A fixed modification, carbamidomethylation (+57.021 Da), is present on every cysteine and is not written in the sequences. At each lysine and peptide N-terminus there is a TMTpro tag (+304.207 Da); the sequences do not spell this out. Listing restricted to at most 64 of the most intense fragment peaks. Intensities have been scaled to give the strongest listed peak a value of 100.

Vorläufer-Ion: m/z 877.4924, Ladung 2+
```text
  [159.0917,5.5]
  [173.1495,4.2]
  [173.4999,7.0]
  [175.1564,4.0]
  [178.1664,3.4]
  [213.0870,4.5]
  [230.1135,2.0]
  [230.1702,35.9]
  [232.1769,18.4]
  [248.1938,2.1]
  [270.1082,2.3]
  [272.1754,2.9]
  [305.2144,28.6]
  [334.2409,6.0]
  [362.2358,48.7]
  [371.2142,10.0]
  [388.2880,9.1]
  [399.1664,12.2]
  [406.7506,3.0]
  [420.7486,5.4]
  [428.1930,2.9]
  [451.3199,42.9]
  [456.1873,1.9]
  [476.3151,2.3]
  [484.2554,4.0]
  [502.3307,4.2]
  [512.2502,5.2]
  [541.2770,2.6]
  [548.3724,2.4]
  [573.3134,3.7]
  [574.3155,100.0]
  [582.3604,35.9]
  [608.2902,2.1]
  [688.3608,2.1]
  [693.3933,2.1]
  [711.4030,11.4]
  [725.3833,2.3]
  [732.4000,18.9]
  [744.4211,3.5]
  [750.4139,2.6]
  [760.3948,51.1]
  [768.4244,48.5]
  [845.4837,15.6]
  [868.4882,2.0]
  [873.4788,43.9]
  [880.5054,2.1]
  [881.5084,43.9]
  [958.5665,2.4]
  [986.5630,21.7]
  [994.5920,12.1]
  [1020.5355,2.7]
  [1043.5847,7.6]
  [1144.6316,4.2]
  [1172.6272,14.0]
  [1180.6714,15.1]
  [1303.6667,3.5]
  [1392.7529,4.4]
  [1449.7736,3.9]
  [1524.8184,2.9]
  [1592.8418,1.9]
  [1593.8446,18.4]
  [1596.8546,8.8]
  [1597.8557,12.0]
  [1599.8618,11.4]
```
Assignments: 451.32 y1, 582.36 y2, 711.40 y3, 768.42 y4, 881.51 y5, 994.59 y6, 1180.67 y7, 1392.75 y9, 362.24 b1, 574.32 b3, 760.39 b4, 873.48 b5, 986.56 b6, 1043.58 b7, 1172.63 b8, 1303.67 b9, 693.39 y3-H2O, 750.41 y4-H2O, 688.36 y9-NH3++, 334.24 a1, 732.40 a4, 845.48 a5, 958.57 a6, 1144.63 a8, 868.49 precursor-H2O++, 213.09 internal PD, 399.17 internal PDW, 512.25 internal PDWI, 159.09 Imm-W, 305.21 whole tag
Candidate: GPDWILGEMK (high)
Modified residues: only the fixed ones | Precursor error: -1.6 ppm | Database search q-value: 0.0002

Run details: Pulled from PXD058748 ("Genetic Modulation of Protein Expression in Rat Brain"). Source organism: Rattus norvegicus. Sample details: material: whole brain. The digesting enzyme was trypsin. Note that the data were acquired on Orbitrap Fusion with HCD fragmentation.